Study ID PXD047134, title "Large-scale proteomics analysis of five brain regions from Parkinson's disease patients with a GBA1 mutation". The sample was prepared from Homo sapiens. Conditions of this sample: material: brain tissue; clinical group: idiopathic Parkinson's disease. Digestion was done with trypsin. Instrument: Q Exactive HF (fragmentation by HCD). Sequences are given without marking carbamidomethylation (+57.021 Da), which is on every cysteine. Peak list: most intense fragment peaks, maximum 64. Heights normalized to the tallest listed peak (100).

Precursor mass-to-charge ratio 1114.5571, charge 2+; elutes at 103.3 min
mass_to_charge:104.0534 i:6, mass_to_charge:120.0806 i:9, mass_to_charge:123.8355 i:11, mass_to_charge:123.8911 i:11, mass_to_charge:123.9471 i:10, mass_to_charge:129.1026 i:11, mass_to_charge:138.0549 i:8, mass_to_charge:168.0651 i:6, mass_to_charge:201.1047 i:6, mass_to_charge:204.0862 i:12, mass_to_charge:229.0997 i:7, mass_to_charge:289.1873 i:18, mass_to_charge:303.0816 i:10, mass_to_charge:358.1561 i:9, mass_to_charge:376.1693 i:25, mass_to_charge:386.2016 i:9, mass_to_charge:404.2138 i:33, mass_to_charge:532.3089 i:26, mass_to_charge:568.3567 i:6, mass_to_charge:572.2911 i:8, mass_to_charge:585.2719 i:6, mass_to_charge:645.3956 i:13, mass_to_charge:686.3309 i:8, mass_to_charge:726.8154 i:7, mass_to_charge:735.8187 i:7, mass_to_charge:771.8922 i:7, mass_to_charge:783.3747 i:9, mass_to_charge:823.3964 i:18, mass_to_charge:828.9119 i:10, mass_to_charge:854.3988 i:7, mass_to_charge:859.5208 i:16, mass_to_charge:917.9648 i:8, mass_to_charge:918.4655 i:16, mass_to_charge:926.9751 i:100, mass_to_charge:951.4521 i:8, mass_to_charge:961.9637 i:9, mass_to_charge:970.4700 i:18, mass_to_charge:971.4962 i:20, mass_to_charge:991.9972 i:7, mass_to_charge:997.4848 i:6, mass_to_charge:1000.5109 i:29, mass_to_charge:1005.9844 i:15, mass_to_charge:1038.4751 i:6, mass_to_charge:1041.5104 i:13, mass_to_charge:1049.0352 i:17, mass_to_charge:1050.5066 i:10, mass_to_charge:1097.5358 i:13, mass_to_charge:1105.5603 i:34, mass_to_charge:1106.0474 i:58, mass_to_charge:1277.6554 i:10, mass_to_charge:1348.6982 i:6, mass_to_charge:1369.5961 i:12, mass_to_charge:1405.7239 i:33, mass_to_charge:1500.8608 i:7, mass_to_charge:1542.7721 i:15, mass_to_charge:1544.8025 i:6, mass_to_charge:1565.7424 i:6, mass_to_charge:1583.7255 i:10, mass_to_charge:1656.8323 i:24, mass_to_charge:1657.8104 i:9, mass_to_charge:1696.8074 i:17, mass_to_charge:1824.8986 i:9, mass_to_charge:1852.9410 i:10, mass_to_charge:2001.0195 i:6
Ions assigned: 289.19 (y3) | 404.21 (y4) | 532.31 (y5) | 645.40 (y6) | 859.52 (y8) | 1277.66 (y12) | 1348.70 (y13) | 1405.72 (y14) | 1542.77 (y15) | 771.89 (y15²⁺) | 1656.83 (y16) | 828.91 (y16²⁺) | 1852.94 (y18) | 926.98 (y18²⁺) | 1000.51 (y19²⁺) | 1049.04 (y20²⁺) | 229.10 (b2) | 376.17 (b3) | 572.29 (b5) | 686.33 (b6) | 823.40 (b7) | 951.45 (b9) | 1038.48 (b10) | 1369.60 (b13) | 735.82 (b14²⁺) | 1583.73 (b15) | 1696.81 (b16) | 1824.90 (b17) | 970.47 (b18²⁺) | 1005.98 (b19²⁺) | 1041.51 (b20²⁺) | 129.10 (y1-H2O) | 386.20 (y4-H2O) | 917.96 (y18-H2O²⁺) | 918.47 (y18-NH3²⁺) | 992.00 (y19-NH3²⁺) | 358.16 (b3-H2O) | 726.82 (b14-H2O²⁺) | 961.96 (b18-NH3²⁺) | 997.48 (b19-NH3²⁺) | 201.10 (a2) | 1105.56 (prec-H2O²⁺) | 1106.05 (prec-NH3²⁺) | 104.05 (imm. M) | 120.08 (imm. F)
Leading candidate: MPFPVNHGASSEDTLLKDAAK
Assignment confidence: 0.99
Modifications: none | Elemental formula: C97H154N26O32S | Monoisotopic mass: 2227.0943 Da | Precursor error: +2.4 ppm | Backbone bonds with an ion: 17 of 20 | Protein match: Ubiquitin carboxyl-terminal hydrolase isozyme L1 (UCHL1, P09936) | Location: 179-199 | Taxon: Homo sapiens | Neutral mass: 2227.100 Da | Order not shown by the fragments: P4-V5, S11-D13